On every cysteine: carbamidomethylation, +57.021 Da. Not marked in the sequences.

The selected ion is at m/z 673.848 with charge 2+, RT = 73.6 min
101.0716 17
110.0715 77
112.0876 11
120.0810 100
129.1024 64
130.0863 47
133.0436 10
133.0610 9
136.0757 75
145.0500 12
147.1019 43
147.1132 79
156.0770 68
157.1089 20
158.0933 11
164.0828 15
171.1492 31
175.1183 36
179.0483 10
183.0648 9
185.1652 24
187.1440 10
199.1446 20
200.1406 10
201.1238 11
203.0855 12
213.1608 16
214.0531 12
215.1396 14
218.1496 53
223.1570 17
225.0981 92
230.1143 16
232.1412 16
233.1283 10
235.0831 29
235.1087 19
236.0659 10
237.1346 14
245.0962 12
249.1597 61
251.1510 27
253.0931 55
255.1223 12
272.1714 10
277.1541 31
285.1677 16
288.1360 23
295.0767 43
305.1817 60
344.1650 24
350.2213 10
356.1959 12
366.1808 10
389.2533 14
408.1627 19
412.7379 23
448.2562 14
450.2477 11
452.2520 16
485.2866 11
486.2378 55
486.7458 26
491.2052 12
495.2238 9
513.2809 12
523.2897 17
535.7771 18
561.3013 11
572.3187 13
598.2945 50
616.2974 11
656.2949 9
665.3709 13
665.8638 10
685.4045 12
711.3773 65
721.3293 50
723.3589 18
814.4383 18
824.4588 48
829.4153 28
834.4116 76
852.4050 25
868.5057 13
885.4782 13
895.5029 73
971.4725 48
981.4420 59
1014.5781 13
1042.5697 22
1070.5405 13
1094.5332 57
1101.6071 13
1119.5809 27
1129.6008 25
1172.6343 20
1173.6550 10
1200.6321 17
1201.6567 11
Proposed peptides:
1. YLVHLCSELGR	99%
PTMs: only the fixed ones; Formula: C59H95N17O17S; Monoisotopic mass: 1345.6813 Da; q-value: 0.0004; Measured neutral mass: 1345.681 Da
Peak annotations:
- imm H, 110.0715
- imm R-NH3, 112.0876
- imm C(cam), 133.0436
- imm Y, 136.0757
- y(1)-H2O+, 157.1089
- y(1)-NH3+, 158.0933
- y(1)+, 175.1183
- y(2)+, 232.1412
- a(2)+, 249.1597
- b(2)+, 277.1541
- int(LVH), 350.2213
- a(4)+, 485.2866
- y(8)++, 486.2378
- b(4)+, 513.2809
- y(9)++, 535.7771
- y(5)+, 561.3013
- y(6)+, 721.3293
- y(7)+, 834.4116
- y(8)+, 971.4725
- y(9)+, 1070.5405
Apparently also in the isolation window: RQPTDLIAFSAK, 2+, precursor 673.87. Ions: y(1)+ 147.1132, y(2)+ 218.1496, b(2)+ 285.1677, y(3)+ 305.1817, y(4)+ 452.2520, y(5)+ 523.2897, b(5)+ 598.2945, b(6)+ 711.3773, b(7)+ 824.4588, b(8)+ 895.5029, b(9)+ 1042.5697, b(10)+ 1129.6008, b(11)+ 1200.6321

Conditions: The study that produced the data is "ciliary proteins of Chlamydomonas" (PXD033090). This sample is of Chlamydomonas reinhardtii origin. Digestion was done with trypsin. Spectra were recorded on Q Exactive HF using HCD fragmentation.